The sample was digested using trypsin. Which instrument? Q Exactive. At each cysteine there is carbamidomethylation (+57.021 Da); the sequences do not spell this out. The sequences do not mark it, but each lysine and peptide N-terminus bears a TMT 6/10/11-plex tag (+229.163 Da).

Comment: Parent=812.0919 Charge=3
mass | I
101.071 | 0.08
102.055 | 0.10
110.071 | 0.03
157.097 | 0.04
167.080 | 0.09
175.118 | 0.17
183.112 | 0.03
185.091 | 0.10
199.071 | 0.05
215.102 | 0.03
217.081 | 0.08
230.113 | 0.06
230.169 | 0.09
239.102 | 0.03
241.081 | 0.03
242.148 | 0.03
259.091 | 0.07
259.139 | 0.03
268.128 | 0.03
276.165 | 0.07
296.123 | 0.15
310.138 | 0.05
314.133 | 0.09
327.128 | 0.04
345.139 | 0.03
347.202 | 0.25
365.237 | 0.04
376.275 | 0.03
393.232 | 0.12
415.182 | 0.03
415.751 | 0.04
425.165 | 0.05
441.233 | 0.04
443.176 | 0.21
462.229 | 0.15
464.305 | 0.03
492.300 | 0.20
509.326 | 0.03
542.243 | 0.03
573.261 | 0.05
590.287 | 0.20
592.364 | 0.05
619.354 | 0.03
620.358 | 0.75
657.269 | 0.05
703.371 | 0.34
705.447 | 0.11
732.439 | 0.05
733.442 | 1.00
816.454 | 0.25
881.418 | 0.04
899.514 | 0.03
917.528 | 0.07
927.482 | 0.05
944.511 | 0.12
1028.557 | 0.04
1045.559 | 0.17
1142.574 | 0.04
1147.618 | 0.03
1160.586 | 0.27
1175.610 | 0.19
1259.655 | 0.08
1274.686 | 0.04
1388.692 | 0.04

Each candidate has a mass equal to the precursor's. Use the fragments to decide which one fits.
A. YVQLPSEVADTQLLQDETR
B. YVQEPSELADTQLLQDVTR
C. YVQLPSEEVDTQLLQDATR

Candidate C. Count the b and y ions that match: 8 for A, 7 for B and 19 for C.

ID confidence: near certain
Fragment matches: 101.071 is immonium Q, 102.055 is immonium E, 157.097 is internal PS-CO, 167.080 is internal PS-H2O, 175.118 is y1, 185.091 is internal PS, 199.071 is internal SE-H2O, 215.102 is internal VD, 217.081 is internal SE, 230.113 is internal TQ, 230.169 is whole tag, 241.081 is internal EE-H2O, 242.148 is internal QL, 259.091 is internal EE, 259.139 is y2-NH3, 276.165 is y2, 296.123 is internal PSE-H2O, 314.133 is internal PSE, 327.128 is internal DTQ-H2O, 345.139 is internal DTQ, 347.202 is y3, 365.237 is a1, 393.232 is b1, 443.176 is internal PSEE, 462.229 is y4, 464.305 is a2, 492.300 is b2, 542.243 is internal PSEEV, 573.261 is y5-NH3, 590.287 is y5, 592.364 is a3, 620.358 is b3, 657.269 is internal PSEEVD, 703.371 is y6, 705.447 is a4, 733.442 is b4, 816.454 is y7, 899.514 is b6-H2O, 917.528 is b6, 927.482 is y8-NH3, 944.511 is y8, 1028.557 is b7-H2O, 1045.559 is y9, 1142.574 is y10-H2O, 1147.618 is a8, 1160.586 is y10, 1175.610 is b8, 1259.655 is y11, 1274.686 is b9, 1388.692 is y12